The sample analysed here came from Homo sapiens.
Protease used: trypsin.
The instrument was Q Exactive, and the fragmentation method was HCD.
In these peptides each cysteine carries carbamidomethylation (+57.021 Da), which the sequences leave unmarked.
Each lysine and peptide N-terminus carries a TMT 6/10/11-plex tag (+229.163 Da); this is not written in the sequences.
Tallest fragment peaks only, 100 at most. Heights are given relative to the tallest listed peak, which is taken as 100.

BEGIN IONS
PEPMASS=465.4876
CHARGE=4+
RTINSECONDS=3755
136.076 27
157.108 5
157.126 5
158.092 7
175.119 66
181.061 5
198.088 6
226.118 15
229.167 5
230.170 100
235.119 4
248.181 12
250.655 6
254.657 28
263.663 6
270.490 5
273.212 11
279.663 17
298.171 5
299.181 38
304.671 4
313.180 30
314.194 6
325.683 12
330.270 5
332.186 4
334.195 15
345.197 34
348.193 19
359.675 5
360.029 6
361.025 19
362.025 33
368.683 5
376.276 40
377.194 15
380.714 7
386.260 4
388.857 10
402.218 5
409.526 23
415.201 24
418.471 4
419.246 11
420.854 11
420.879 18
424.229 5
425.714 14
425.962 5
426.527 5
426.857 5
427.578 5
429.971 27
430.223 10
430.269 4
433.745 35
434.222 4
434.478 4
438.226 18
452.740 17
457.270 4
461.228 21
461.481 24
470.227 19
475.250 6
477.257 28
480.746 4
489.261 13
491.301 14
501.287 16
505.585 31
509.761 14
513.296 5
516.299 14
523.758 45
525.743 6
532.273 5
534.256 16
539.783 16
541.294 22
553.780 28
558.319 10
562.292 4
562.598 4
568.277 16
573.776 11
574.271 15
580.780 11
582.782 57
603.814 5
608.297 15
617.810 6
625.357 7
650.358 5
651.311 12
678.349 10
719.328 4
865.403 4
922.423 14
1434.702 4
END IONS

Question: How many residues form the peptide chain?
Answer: 13 residues.

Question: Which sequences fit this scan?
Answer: DGRHPQGEQMYRR (almost certain)

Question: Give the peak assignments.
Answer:
175.119	y1 +R
377.194	y5++
470.227	y7++ +GE
534.256	y8++ +Q
582.782	y9++ +P
388.857	y9+++
651.311	y10++ +H
505.585	y12+++ +GR
345.197	b1 +D
402.218	b2 +G
558.319	b3 +R
279.663	b3++
348.193	b4++ +H
489.261	b7++ +PQG
553.780	b8++ +E
617.810	b9++ +Q
157.108	y1-H2O
158.092	y1-NH3
314.194	y2-NH3
477.257	y3-NH3
608.297	y4-NH3
368.683	y5-NH3++
865.403	y6-NH3
922.423	y7-NH3
525.743	y8-NH3++
573.776	y9-H2O++
574.271	y9-NH3++
541.294	b3-NH3
678.349	b4-NH3
480.746	b7-NH3++
461.228	p-NH3++++
136.076	immonium Y
230.170	intact tag
461.481	p-NH3++++ iso1

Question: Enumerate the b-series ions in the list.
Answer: b1, b2, b3, b4, b7, b8 and b9.

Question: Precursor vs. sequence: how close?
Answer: The calculated m/z is 465.4878, so the error is -0.3 ppm.

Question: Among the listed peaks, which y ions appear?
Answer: y1, y5, y7, y8, y9, y10 and y12.